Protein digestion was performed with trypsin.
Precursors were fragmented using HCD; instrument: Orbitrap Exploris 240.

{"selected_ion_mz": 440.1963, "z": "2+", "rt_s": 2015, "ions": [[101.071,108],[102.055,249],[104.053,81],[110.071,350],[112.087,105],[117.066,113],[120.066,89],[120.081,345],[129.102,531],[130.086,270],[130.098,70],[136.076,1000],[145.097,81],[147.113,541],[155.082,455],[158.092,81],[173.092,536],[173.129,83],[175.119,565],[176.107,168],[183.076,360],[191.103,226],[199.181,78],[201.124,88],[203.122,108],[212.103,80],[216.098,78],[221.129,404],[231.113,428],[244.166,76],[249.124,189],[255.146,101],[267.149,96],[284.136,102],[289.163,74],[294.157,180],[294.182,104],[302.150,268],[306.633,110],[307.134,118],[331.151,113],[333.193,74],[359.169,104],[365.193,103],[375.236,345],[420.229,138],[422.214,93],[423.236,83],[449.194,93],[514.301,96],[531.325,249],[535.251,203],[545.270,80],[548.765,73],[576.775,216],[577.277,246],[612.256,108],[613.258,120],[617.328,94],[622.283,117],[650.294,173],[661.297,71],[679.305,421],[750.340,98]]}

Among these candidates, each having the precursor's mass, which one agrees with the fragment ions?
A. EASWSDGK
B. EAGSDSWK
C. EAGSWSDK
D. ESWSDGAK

Option B: EAGSDSWK. b and y ions matched in the spectrum: 3 for A, 7 for B, 5 for C and 2 for D.

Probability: 99%
Peak annotations: 147.11 -> y1+, 333.19 -> y2+, 420.23 -> y3+, 535.25 -> y4+, 622.28 -> y5+, 679.31 -> y6+, 750.34 -> y7+, 129.10 -> y1-H2O+, 130.09 -> y1-NH3+, 661.30 -> y6-H2O+, 331.15 -> y6-H2O++, 183.08 -> b2-H2O+, 102.06 -> a1+, 173.09 -> a2+, 216.10 -> AGS internal